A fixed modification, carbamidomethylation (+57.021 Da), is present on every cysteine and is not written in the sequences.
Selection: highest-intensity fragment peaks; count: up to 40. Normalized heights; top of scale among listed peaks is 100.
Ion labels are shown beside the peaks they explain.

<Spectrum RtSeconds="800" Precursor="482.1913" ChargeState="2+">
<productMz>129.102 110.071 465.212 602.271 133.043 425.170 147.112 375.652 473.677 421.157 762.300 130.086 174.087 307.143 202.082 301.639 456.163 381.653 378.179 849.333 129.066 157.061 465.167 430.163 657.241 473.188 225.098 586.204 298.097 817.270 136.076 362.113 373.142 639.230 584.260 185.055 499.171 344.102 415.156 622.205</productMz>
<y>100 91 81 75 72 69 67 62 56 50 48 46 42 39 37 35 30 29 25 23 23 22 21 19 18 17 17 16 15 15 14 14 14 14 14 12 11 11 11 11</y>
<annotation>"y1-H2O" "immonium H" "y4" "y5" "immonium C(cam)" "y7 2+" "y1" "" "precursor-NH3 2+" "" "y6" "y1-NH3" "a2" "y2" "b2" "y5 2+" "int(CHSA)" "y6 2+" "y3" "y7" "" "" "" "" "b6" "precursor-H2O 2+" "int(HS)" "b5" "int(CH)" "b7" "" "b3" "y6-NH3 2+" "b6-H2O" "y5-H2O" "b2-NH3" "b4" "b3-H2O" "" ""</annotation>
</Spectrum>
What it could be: {"NSCHSACK": "secure"}
Elemental formula: C35H58N14O14S2; Calculated monoisotopic mass: 962.3698 Da; Precursor error: -1.9 ppm; Share of listed intensity explained: 83%; Bonds covered: 7 of 7; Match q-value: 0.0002; Cleavage: one end was not made by the enzyme

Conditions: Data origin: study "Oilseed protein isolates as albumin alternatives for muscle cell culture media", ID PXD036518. The digestion used trypsin. Fragment spectra were generated by HCD and measured on Orbitrap Exploris 480.